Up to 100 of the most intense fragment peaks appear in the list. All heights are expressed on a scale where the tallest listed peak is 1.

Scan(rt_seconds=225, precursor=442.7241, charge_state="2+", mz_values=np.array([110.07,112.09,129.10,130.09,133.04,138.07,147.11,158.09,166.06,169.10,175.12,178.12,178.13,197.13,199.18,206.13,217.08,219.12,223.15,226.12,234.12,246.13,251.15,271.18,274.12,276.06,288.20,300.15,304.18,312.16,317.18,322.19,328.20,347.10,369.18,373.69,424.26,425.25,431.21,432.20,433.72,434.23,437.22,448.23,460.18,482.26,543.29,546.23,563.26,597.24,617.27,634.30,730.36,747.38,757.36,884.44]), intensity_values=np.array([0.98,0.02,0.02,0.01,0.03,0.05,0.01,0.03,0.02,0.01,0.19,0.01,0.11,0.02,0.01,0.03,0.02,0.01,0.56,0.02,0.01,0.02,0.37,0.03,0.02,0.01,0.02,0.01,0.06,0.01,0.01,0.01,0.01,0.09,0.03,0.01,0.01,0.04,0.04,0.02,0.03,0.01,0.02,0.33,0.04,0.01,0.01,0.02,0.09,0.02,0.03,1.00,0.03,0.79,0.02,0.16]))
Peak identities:
* 175.12 = y(1) +R
* 288.20 = y(2) +I
* 448.23 = y(3) +C(+57.02)
* 563.26 = y(4) +D
* 634.30 = y(5) +A
* 747.38 = y(6) +L
* 251.15 = b(2) +HL
* 322.19 = b(3) +A
* 437.22 = b(4) +D
* 597.24 = b(5) +C(+57.02)
* 158.09 = y(1)-17
* 271.18 = y(2)-17
* 431.21 = y(3)-17
* 546.23 = y(4)-17
* 617.27 = y(5)-17
* 730.36 = y(6)-17
* 304.18 = b(3)-18
* 223.15 = a(2)
* 433.72 = precursor-18(2+)
* 884.44 = precursor
* 246.13 = int(C(+57.02)I-28)
* 274.12 = int(C(+57.02)I)
* 276.06 = int(DC(+57.02))
* 300.15 = int(LAD)
* 347.10 = int(ADC(+57.02))
* 460.18 = int(LADC(+57.02))
* 110.07 = immonium H
* 112.09 = immonium R-17
* 133.04 = immonium C(cam)
Best match: HLADC(+57.02)IR
Probability: 99%
Theoretical neutral mass: 883.4334 Da
Explained intensity: 90%
Backbone bonds with an ion: 6 of 6
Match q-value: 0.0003

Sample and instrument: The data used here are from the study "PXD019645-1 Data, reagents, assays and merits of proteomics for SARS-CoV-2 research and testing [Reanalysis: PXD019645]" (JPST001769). Proteins were subjected to digestion with trypsin. MS/MS acquired on Orbitrap Fusion Lumos.